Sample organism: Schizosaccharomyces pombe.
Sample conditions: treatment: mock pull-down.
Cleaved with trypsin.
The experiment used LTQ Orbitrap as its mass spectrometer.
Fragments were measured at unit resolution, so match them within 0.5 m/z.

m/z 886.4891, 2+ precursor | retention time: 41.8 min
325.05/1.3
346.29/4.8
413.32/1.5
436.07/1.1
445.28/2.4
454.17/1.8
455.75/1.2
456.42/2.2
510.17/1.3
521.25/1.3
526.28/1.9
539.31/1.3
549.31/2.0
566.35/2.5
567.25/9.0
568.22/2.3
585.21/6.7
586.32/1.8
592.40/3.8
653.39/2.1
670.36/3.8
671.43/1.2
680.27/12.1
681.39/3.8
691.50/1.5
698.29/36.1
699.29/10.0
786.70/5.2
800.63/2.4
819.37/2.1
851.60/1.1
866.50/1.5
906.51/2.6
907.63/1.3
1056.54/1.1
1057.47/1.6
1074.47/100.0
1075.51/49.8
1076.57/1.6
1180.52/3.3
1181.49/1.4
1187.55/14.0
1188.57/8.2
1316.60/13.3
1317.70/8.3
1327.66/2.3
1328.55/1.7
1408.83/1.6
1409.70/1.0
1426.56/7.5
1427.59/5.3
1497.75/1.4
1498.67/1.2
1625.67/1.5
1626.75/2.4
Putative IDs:
1. GDLGIEIPASQVFVAQK [99%]
Modifications: none
Formula: C80H130N20O25
Theoretical neutral mass: 1770.9516 Da
Mass error: +6.8 ppm
Order taken from the database: G1-D2, L3-I5, P8-A9, Q11-V12, Q16-K17
What each peak is: 346.29 y3; 445.28 y4; 592.40 y5; 819.37 y7; 906.51 y8; 1074.47 y10; 1187.55 y11; 1316.60 y12; 800.63 y15++; 585.21 b6; 698.29 b7; 1180.52 b12; 1327.66 b13; 1426.56 b14; 1497.75 b15; 1056.54 y10-H2O; 325.05 b4-H2O; 567.25 b6-H2O; 680.27 b7-H2O; 670.36 a7; 586.32 b6 M+1; 681.39 b7-H2O M+1; 699.29 b7 M+1; 907.63 y8 M+1; 1075.51 y10 M+1; 1181.49 b12 M+1; 1188.57 y11 M+1; 1317.70 y12 M+1; 1328.55 b13 M+1; 1427.59 b14 M+1; 1498.67 b15 M+1